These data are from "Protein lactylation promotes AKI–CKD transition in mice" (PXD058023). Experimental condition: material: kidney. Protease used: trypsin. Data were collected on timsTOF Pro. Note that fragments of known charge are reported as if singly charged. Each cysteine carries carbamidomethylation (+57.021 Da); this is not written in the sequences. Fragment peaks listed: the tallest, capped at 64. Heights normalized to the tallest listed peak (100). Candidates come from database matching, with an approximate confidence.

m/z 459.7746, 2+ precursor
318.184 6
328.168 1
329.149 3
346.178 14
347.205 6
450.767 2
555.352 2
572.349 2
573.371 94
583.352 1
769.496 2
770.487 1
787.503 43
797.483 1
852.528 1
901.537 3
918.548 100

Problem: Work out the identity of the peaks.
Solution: [(347.205, "y3"), (573.371, "y5"), (787.503, "y6"), (346.178, "b2"), (572.349, "b4"), (555.352, "y5-H2O"), (769.496, "y6-H2O"), (770.487, "y6-NH3"), (328.168, "b2-H2O"), (329.149, "b2-NH3"), (318.184, "a2"), (450.767, "prec-H2O^2"), (918.548, "prec")]

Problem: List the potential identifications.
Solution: MK[+86.0368]LLTAR
Estimated confidence: probable